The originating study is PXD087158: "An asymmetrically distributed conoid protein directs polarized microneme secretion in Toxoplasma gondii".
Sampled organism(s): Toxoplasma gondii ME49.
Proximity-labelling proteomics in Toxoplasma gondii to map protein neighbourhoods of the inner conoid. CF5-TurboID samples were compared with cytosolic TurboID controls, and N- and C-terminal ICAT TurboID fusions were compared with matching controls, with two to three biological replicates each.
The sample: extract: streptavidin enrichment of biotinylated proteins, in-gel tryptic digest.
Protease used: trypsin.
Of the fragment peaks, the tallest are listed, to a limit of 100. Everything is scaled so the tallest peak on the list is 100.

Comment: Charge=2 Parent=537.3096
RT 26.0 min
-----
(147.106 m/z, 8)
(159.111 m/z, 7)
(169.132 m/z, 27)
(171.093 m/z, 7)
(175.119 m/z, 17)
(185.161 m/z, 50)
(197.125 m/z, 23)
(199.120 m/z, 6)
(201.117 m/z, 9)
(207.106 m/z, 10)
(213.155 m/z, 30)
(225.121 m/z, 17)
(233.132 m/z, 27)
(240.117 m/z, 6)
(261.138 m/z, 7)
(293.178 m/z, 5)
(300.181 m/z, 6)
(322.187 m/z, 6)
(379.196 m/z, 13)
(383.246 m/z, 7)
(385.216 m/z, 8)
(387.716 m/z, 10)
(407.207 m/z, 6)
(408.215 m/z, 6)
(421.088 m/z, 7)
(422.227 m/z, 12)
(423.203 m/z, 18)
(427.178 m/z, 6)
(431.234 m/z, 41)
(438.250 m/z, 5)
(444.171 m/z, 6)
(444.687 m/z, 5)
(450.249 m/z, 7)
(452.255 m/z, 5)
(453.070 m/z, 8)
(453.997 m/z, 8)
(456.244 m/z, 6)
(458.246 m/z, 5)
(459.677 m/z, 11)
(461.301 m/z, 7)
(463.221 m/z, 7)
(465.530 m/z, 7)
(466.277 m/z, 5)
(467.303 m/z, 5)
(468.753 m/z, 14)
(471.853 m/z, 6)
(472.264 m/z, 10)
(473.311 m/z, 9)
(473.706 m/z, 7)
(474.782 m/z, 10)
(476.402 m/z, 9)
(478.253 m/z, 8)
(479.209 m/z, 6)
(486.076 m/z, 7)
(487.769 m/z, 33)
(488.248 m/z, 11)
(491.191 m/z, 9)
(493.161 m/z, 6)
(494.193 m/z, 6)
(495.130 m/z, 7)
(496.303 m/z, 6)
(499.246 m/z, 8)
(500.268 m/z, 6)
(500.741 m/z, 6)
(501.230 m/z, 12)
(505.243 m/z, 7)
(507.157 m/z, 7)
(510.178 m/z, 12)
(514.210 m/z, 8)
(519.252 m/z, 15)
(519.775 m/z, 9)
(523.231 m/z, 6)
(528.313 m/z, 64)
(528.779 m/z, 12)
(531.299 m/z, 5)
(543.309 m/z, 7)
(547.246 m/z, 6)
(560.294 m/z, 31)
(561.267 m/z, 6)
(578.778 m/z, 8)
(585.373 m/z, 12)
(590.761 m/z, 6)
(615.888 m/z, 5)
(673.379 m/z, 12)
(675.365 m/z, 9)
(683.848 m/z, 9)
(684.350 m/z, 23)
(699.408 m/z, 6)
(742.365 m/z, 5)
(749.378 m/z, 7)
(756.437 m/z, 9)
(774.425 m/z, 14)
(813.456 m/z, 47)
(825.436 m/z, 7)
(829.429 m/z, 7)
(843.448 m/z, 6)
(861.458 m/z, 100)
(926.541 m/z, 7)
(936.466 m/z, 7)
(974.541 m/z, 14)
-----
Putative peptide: VLSTLHTFR (0.99)
Elemental formula: C49H80N14O13; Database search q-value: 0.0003; Source protein: PWI domain-containing protein (TGME49_270770, S8EYE3); Position in protein: 203-211; Order not shown by the fragments: H6-T7
Ion assignments: 861.46 [y7], 431.23 [y7^2+], 487.77 [y8^2+], 560.29 [y4], 175.12 [y1], 774.43 [y6], 974.54 [y8], 673.38 [y5], 422.23 [y7-H2O^2+], 387.72 [y6^2+], 450.25 [b8^2+], 322.19 [y2], 843.45 [y7-H2O]